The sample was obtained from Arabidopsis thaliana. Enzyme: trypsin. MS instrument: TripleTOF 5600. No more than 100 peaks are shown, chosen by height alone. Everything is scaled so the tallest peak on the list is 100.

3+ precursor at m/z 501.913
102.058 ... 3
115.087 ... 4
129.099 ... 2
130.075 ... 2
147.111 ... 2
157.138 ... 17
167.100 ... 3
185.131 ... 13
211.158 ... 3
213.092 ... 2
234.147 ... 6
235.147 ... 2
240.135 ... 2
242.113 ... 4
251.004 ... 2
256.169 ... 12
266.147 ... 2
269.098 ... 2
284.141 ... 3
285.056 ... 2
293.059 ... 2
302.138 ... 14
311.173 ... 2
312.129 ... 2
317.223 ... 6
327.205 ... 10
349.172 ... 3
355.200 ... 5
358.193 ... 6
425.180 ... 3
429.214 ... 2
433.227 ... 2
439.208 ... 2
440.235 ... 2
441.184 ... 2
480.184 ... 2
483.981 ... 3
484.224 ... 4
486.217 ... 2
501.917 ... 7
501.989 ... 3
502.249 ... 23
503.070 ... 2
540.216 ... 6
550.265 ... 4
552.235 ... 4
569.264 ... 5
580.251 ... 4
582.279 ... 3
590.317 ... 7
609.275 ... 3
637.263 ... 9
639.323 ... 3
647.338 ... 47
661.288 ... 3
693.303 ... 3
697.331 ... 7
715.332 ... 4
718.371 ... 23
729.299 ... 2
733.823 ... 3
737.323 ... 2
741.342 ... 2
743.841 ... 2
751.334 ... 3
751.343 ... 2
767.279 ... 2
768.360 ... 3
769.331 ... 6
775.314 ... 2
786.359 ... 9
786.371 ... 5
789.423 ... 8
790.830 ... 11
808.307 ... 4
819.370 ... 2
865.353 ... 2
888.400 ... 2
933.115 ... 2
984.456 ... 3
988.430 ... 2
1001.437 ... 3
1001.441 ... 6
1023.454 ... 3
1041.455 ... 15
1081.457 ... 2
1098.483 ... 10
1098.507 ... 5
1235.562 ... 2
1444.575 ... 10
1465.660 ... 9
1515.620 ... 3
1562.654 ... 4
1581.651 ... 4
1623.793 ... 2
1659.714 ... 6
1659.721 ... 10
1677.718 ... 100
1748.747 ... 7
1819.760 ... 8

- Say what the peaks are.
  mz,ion
147.111,y(1) +K
317.223,y(3) +GL
590.317,y(6) +SAD
647.338,y(7) +G
718.371,y(8) +A
789.423,y(9) +A
715.332,b(6)
786.359,b(7) +A
429.214,b(8)++ +A
1001.441,b(10) +GS
580.251,y(12)-NH3++
240.135,b(2)-NH3
311.173,b(3)-NH3
569.264,b(5)-NH3
768.360,b(7)-H2O
769.331,b(7)-NH3
501.917,prec+++

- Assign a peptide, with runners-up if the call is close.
  QKAEEEAAGSADGLK
Reliability: 0.99
Other candidates: n/a

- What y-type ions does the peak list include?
  y1, y3, y6, y7, y8 and y9.

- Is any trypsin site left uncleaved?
  The peptide has 1, after K2.

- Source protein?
  Calnexin homolog 1 (CNX1, P29402), residues 412 to 426 (other genes whose proteins hold it: 2).

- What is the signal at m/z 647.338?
  The signal at m/z 647.338 is annotated y(7): the last 7 residues (GSADGLK), charge 1+.